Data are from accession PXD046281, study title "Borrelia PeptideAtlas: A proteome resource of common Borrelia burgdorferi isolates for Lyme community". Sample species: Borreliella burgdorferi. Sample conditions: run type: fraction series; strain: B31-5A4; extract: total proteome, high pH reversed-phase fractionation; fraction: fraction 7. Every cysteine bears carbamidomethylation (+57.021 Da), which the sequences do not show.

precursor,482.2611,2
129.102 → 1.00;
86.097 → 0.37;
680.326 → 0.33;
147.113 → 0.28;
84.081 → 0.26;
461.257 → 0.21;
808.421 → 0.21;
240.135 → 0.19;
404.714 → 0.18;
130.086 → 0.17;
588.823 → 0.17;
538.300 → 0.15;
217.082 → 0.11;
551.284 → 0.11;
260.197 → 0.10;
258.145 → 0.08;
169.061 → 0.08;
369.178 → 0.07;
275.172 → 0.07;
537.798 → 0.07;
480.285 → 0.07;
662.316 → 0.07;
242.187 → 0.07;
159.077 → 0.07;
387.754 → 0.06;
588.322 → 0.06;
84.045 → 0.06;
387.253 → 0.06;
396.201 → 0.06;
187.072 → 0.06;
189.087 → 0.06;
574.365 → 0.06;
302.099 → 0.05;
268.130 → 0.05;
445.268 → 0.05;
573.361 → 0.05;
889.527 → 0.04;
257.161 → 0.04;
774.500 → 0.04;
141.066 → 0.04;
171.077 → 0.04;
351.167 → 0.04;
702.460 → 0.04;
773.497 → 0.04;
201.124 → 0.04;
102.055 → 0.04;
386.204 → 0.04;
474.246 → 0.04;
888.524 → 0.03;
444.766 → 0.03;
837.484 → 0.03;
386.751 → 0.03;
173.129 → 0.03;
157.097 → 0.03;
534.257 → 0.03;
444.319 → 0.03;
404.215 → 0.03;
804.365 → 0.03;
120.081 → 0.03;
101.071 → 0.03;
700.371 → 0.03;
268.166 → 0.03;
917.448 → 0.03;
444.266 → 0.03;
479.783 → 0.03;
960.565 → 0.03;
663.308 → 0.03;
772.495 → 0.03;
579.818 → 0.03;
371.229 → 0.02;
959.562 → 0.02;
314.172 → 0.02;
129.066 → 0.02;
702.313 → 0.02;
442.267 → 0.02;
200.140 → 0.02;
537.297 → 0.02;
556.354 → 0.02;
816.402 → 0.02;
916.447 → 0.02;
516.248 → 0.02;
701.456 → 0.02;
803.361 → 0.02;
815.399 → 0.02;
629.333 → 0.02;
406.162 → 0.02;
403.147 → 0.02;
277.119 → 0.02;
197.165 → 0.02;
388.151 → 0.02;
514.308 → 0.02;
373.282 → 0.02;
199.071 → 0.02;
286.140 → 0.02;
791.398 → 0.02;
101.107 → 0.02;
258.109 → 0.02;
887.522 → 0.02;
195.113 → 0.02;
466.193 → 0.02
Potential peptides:
1. KAEPN(+0.98)YIK [very strong, 99%]
PTMs: deamidation on N5; Elemental formula: C44H70N10O14
Fragment assignments:
84.045,E-H2O immonium
84.081,K-NH3 immonium
86.097,L/I immonium
101.107,a1+
102.055,E immonium
129.102,y1-H2O+
130.086,y1-NH3+
147.113,y1+
200.140,b2+
242.187,y2-H2O+
260.197,y2+
538.300,y4+